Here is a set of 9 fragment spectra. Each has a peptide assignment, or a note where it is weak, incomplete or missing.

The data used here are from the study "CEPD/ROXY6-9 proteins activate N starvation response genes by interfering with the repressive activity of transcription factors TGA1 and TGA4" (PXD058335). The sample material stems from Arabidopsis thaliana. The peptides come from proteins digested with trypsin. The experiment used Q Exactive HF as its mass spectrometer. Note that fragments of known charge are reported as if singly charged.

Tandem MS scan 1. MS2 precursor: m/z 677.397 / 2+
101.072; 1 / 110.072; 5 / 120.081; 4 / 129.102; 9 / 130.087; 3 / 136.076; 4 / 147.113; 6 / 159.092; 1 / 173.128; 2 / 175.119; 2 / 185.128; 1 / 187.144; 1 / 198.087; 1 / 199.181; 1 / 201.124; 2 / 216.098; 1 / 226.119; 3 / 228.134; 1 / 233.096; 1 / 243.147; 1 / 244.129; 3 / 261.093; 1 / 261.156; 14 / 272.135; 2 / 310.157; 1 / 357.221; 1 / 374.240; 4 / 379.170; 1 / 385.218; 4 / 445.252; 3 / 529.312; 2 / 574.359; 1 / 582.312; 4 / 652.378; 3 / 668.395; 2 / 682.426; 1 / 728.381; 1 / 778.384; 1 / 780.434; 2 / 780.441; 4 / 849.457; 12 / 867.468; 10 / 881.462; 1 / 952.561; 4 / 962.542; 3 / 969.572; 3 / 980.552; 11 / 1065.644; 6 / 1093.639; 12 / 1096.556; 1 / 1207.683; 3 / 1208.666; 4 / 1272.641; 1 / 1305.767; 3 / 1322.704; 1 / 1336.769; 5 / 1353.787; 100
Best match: S(+27.99)RIPGIQSLINK
Confidence in the match: low
Other contenders: (+27.99)-SRIPGIQSLINK [low]
The fragments leave the site open.
Ion assignments under the best match:
* 101.072 = imm Q
* 129.102 = y1-H2O
* 130.087 = y1-NH3
* 147.113 = y1
* 243.147 = y2-H2O
* 244.129 = y2-NH3
* 261.156 = y2
* 272.135 = b2
* 357.221 = a3
* 374.240 = y3
* 385.218 = b3
* 574.359 = y5
* 652.378 = b6
* 668.395 = parent-H2O^2+
* 780.434 = b7
* 849.457 = b8-H2O
* 867.468 = b8
* 952.561 = a9
* 962.542 = b9-H2O
* 969.572 = y9
* 980.552 = b9
* 1065.644 = a10
* 1093.639 = b10
* 1207.683 = b11
* 1353.787 = parent

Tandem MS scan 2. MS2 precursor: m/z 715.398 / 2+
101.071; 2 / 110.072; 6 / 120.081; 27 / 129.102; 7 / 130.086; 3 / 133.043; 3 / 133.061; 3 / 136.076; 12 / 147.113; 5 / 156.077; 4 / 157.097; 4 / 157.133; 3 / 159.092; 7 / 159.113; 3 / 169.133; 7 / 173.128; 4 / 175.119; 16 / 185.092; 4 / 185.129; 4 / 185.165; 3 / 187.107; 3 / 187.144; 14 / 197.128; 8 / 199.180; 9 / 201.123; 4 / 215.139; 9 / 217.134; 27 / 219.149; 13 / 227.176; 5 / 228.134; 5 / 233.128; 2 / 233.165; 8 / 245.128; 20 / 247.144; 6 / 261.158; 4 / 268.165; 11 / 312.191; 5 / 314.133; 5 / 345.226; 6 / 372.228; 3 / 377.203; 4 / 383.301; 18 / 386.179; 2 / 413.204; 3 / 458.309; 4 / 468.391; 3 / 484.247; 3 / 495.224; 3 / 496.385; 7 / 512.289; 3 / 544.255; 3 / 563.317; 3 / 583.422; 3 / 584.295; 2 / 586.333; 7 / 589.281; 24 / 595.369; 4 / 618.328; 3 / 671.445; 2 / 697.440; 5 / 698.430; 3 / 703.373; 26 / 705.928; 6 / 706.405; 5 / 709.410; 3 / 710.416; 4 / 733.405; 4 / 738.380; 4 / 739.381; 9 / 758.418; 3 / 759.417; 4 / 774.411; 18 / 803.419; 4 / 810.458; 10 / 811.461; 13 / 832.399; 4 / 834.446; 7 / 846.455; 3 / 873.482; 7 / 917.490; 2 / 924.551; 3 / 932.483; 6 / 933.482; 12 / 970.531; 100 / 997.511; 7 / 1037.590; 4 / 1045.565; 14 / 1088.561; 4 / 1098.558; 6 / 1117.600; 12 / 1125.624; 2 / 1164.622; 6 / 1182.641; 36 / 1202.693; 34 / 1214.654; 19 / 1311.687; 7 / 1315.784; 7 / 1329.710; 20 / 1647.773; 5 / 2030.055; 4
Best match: TLPFPVAPVSSGTR with an M+1 precursor
Confidence in the match: high
Modifications: none | Calculated monoisotopic mass: 1427.7773 Da | Cleavages seen: 7 of 13
Ion assignments:
* 120.081 = imm F
* 175.119 = y1
* 187.144 = a2
* 197.128 = b2-H2O
* 215.139 = b2
* 268.165 = internal PVA
* 312.191 = b3
* 512.289 = internal PFPVA
* 703.373 = y7
* 774.411 = y8
* 873.482 = y9
* 970.531 = y10
* 1117.600 = y11
* 1214.654 = y12

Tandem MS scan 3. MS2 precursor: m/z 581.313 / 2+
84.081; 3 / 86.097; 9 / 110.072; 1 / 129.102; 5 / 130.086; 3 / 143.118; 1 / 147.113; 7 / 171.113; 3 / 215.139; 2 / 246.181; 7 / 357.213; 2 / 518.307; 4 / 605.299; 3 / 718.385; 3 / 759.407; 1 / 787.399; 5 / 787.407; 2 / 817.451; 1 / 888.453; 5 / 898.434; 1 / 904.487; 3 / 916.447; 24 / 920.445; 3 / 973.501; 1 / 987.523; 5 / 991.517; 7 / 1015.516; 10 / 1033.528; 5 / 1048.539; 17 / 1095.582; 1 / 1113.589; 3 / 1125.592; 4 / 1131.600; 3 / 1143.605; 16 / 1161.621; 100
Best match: IGSSVIAHEVK with a sodium ion in place of a proton (+21.982 Da) (unlocalised)
Confidence in the match: fairly high
Ion assignments:
* 84.081 = imm K-NH3
* 86.097 = imm L/I
* 110.072 = imm H
* 129.102 = y1-H2O
* 130.086 = y1-NH3
* 143.118 = a2
* 147.113 = y1
* 171.113 = b2
* 246.181 = y2
* 605.299 = y5
* 718.385 = y6
* 817.451 = y7
* 888.453 = a9
* 898.434 = b9-H2O
* 904.487 = y8
* 916.447 = b9
* 973.501 = y9-H2O
* 987.523 = a10
* 991.517 = y9
* 1015.516 = b10
* 1048.539 = y10
* 1161.621 = parent

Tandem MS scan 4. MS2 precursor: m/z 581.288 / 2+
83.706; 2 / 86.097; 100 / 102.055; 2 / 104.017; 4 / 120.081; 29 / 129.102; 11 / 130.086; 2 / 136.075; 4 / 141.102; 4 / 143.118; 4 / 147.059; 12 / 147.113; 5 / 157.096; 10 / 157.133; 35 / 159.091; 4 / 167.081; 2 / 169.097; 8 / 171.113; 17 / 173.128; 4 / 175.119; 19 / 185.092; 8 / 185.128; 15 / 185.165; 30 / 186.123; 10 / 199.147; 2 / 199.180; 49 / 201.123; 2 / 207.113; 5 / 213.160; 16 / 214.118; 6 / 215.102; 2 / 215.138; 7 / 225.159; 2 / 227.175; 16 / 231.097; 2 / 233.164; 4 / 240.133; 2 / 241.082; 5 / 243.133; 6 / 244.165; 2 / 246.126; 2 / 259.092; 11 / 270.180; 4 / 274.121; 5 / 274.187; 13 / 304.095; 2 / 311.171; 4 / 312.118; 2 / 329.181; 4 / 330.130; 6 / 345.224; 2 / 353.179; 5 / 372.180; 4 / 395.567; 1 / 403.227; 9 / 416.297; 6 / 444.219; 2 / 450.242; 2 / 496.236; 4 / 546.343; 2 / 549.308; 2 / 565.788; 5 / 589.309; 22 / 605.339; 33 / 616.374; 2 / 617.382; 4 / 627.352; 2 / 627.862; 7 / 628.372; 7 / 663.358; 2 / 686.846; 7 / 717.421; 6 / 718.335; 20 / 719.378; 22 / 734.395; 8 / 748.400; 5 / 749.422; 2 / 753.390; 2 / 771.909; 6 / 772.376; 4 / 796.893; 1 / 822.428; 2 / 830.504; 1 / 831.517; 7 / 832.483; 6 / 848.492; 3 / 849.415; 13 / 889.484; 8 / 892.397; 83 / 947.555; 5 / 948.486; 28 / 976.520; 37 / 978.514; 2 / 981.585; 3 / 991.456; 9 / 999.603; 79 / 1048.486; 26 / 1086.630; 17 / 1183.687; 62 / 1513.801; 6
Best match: LGVC(+71.04)EWEVR
Confidence in the match: medium
Ion assignments:
* 86.097 = imm L/I
* 102.055 = imm E
* 143.118 = a2
* 159.091 = imm W
* 171.113 = b2
* 175.119 = y1
* 270.180 = b3
* 274.187 = y2
* 403.227 = y3
* 496.236 = y7^2+
* 589.309 = y4
* 892.397 = y6
* 991.456 = y7
* 1048.486 = y8

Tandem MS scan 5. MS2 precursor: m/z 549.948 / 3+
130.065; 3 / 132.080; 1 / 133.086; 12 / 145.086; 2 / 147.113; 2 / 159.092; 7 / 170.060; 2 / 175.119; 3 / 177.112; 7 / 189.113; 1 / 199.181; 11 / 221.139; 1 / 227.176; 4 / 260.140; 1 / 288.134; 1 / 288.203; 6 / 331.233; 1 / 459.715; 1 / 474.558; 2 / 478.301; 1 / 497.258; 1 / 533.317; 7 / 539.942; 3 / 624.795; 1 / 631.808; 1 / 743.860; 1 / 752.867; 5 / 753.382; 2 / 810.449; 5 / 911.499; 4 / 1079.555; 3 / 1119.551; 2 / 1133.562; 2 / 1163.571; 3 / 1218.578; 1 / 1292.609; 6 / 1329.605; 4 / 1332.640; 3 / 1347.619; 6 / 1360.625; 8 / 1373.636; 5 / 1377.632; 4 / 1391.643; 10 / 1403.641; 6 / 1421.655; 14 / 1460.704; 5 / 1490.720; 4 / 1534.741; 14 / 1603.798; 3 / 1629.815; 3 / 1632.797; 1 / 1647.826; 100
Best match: unknown

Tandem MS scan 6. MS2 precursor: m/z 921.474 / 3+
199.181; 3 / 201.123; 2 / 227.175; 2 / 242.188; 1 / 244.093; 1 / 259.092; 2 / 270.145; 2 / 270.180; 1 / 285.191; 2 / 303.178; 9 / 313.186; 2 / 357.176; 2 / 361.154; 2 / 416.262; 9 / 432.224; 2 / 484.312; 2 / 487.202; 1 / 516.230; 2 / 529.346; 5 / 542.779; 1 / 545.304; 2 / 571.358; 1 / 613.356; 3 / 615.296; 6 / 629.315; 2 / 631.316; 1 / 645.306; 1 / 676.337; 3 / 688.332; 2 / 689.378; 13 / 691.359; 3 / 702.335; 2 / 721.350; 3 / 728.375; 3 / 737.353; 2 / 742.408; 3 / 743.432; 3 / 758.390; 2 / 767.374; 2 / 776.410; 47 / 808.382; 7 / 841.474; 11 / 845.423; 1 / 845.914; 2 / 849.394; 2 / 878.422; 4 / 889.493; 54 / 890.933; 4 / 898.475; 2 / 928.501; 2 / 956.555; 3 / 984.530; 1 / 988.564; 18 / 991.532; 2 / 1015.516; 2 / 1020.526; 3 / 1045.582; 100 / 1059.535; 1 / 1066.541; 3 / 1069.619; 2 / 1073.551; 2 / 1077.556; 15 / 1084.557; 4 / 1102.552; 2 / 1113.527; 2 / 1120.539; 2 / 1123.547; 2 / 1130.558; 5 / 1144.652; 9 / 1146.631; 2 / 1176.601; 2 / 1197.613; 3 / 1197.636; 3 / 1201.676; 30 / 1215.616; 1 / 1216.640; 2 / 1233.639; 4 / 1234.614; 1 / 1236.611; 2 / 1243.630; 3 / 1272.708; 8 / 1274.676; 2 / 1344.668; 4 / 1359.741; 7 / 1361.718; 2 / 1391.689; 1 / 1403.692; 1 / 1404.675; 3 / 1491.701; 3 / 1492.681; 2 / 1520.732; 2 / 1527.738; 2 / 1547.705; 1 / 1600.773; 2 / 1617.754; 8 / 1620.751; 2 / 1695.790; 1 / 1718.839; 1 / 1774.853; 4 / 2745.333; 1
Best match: ILKEEEVSSS(+27.99)LC(+57.02)SAGVGVISC(+57.02)IIQR
Confidence in the match: medium
Other contenders: ILKEEEVSS(+27.99)SLC(+57.02)SAGVGVISC(+57.02)IIQR [very low]
The fragments leave the site open.
Ion assignments under the best match:
* 199.181 = a2
* 201.123 = internal IS
* 227.175 = b2
* 242.188 = internal LK
* 259.092 = internal EE
* 270.180 = internal GVI
* 303.178 = y2
* 313.186 = internal GVGV
* 361.154 = internal LC(+57.02)S
* 416.262 = y3
* 484.312 = b4
* 487.202 = internal EEEV
* 516.230 = internal KEEE
* 529.346 = y4
* 613.356 = b5
* 689.378 = y5
* 702.335 = b12^2+
* 776.410 = y6
* 841.474 = b7
* 889.493 = y7
* 928.501 = b8
* 988.564 = y8
* 1045.582 = y9
* 1113.527 = b10-NH3
* 1130.558 = b10
* 1144.652 = y10
* 1201.676 = y11
* 1272.708 = y12
* 1359.741 = y13
* 1774.853 = b17

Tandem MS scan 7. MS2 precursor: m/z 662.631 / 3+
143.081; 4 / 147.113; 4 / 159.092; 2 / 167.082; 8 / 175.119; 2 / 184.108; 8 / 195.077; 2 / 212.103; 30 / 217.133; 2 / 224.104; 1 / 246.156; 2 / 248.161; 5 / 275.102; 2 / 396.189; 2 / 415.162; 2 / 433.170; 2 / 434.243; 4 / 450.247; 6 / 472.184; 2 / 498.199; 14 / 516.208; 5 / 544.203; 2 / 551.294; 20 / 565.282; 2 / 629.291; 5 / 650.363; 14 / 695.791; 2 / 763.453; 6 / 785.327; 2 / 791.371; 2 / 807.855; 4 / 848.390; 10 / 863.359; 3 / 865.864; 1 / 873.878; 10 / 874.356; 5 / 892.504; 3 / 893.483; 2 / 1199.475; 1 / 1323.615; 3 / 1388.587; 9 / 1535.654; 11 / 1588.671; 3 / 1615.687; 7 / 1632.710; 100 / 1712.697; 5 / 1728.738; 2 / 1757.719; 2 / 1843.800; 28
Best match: AAPNPFGDAFQGPEMWTK + a sodium ion in place of a proton (+21.982 Da) (site open)
Confidence in the match: fairly high
Ion assignments:
* 143.081 = b2
* 147.113 = y1
* 159.092 = imm W
* 184.108 = internal PN-CO
* 212.103 = internal PN
* 248.161 = y2
* 396.189 = y6^2+
* 415.162 = internal GPEM
* 434.243 = y3
* 565.282 = y4
* 791.371 = y6
* 807.855 = y14-H2O^2+
* 848.390 = y7
* 863.359 = b9
* 873.878 = y15^2+
* 1388.587 = y12
* 1535.654 = y13
* 1615.687 = y14-NH3
* 1632.710 = y14
* 1728.738 = y15-H2O
* 1843.800 = y16

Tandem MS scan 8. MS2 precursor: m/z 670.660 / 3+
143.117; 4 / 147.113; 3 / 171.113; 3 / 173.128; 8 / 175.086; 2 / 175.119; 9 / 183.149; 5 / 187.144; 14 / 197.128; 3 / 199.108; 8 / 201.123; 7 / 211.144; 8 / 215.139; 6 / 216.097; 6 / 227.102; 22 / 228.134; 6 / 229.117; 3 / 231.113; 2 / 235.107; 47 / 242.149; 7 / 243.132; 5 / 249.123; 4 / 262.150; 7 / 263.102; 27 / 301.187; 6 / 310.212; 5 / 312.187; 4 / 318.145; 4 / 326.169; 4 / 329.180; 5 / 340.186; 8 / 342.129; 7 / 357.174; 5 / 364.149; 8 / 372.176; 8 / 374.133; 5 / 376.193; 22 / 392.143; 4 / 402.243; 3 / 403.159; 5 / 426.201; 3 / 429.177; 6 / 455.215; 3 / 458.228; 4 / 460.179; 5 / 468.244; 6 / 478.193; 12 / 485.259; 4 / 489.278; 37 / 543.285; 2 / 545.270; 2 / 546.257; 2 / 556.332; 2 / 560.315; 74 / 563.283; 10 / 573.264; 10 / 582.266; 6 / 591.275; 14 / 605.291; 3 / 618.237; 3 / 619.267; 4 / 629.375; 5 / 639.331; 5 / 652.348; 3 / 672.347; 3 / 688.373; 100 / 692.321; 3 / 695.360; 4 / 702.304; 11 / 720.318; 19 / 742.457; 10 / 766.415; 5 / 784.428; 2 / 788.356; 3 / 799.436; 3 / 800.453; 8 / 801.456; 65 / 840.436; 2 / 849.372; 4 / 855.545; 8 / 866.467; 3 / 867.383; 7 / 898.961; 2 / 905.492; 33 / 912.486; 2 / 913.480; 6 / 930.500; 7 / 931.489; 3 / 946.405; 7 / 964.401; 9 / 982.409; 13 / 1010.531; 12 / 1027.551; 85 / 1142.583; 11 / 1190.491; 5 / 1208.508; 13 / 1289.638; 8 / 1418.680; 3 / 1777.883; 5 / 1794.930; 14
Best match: DFTGGIEFDPEIQALNSR with an M+1 precursor
Confidence in the match: high
Modifications: none | Calculated monoisotopic mass: 2007.9538 Da | Cleavages seen: 15 of 17
Ion assignments:
* 143.117 = internal GI-CO
* 171.113 = internal GI
* 175.119 = y1
* 199.108 = internal PE-CO
* 215.139 = internal IE-CO
* 216.097 = internal TGG
* 227.102 = internal PE
* 228.134 = internal LN
* 231.113 = internal FT-H2O
* 235.107 = a2
* 242.149 = internal IQ
* 243.132 = internal IE
* 249.123 = internal FT
* 262.150 = y2
* 263.102 = b2
* 329.180 = internal TGGI
* 340.186 = internal PEI
* 342.129 = internal DPE
* 357.174 = internal GGIE
* 364.149 = b3
* 374.133 = internal EFD-H2O
* 376.193 = y3
* 392.143 = internal EFD
* 403.159 = b4-H2O
* 455.215 = internal DPEI
* 460.179 = b5-H2O
* 468.244 = internal PEIQ
* 478.193 = b5
* 489.278 = y4
* 543.285 = y5-NH3
* 560.315 = y5
* 563.283 = y10-NH3^2+
* 573.264 = b6-H2O
* 591.275 = b6
* 688.373 = y6
* 692.321 = a7
* 702.304 = b7-H2O
* 720.318 = b7
* 784.428 = y7-NH3
* 801.456 = y7
* 849.372 = b8-H2O
* 867.383 = b8
* 912.486 = y8-H2O
* 913.480 = y8-NH3
* 930.500 = y8
* 964.401 = b9-H2O
* 982.409 = b9
* 1010.531 = y9-NH3
* 1027.551 = y9
* 1142.583 = y10
* 1190.491 = b11-H2O
* 1208.508 = b11
* 1289.638 = y11
* 1418.680 = y12

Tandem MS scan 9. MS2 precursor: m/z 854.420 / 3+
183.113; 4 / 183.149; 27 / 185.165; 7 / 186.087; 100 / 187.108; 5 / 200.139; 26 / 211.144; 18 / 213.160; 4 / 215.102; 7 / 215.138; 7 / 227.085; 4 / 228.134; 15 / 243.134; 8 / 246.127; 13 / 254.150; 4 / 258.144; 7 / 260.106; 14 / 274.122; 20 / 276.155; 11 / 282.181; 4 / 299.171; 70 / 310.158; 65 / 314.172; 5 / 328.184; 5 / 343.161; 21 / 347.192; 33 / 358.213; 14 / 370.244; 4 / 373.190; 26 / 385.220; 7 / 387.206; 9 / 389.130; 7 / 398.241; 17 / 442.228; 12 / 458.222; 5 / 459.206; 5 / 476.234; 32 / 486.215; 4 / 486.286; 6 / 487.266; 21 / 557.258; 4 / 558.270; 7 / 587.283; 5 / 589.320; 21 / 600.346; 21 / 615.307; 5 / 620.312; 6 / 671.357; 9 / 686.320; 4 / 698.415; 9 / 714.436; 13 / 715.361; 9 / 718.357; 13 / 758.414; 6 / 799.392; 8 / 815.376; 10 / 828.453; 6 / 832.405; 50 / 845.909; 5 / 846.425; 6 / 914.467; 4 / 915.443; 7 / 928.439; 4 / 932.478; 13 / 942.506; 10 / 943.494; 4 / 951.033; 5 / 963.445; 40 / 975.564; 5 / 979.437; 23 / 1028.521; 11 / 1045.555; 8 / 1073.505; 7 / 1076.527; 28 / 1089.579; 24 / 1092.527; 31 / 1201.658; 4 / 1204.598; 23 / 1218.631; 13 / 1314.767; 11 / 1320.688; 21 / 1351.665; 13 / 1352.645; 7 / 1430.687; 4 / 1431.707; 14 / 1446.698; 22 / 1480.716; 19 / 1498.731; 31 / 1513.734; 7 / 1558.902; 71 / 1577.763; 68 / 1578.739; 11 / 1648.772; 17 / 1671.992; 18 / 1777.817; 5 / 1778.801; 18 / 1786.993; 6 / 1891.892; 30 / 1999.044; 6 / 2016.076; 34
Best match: GQIVC(+57.02)IIEAMK(+226.08)LM(+15.99)NEIEAEK
Confidence in the match: low
Other contenders: GQIVC(+57.02)IIEAM(+15.99)K(+226.08)LMNEIEAEK [very low]
The fragments leave the site open.
Ion assignments under the best match:
* 186.087 = b2
* 258.144 = y2-H2O
* 276.155 = y2
* 299.171 = b3
* 314.172 = internal IEA
* 347.192 = y3
* 370.244 = a4
* 373.190 = internal IVC(+57.02)
* 387.206 = internal C(+57.02)II
* 398.241 = b4
* 458.222 = y4-H2O
* 459.206 = y4-NH3
* 476.234 = y4
* 557.258 = internal AMK(+226.08)
* 558.270 = b5
* 589.320 = y5
* 671.357 = b6
* 718.357 = y6
* 815.376 = y7-NH3
* 832.405 = y7
* 915.443 = y8-CH4SO
* 979.437 = y8
* 1028.521 = y9-CH4SO
* 1073.505 = y16-H2O^2+
* 1092.527 = y9
* 1446.698 = y10
* 1513.734 = y11-CH4SO
* 1648.772 = y12
* 1777.817 = y13